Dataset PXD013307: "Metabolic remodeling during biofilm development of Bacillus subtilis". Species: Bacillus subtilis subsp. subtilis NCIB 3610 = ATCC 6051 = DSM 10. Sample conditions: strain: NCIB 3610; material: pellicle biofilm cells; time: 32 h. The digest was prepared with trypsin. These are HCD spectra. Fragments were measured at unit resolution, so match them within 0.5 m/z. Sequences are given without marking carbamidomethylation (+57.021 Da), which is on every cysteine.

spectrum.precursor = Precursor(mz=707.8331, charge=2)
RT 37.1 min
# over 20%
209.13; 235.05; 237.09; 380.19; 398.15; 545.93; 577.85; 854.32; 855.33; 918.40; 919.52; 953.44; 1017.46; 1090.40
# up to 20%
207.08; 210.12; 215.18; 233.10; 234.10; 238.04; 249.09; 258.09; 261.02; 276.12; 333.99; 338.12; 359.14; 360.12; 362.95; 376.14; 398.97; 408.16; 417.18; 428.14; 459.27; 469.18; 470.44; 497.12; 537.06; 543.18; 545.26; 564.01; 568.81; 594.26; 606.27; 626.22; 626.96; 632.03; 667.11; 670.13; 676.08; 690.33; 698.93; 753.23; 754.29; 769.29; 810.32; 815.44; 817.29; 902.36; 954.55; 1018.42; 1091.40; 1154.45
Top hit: YPHVTFFM[Oxidation]SGGR, high
Modified residues: oxidation on M8 | Chemical formula: C65H91N17O17S | Calculated mass: 1413.6500 Da | Error: +1.2 ppm | Intensity explained: 33% | Cleavages seen: 8 of 11 | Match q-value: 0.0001 | Source protein: 2,3-bisphosphoglycerate-independent phosphoglycerate mutase (gpmI, P39773) | Organism: Bacillus subtilis | Measured neutral mass: 1413.652 Da | Order not fixed by the main ion series: F7-M8, G10-R12
Peak labels: {"215.18": "y2-NH3", "233.10": "a2", "261.02": "b2", "359.14": "y4-NH3", "376.14": "y4", "380.19": "b3-H2O", "398.15": "b3", "398.97": "b3 13C", "469.18": "a4", "497.12": "b4", "564.01": "b9(2+)", "577.85": "y10(2+)", "626.22": "y11(2+)", "670.13": "y6", "698.93": "precursor-H2O(2+)", "817.29": "y7", "918.40": "y8", "919.52": "y8 13C", "1017.46": "y9", "1018.42": "y9 13C", "1154.45": "y10"}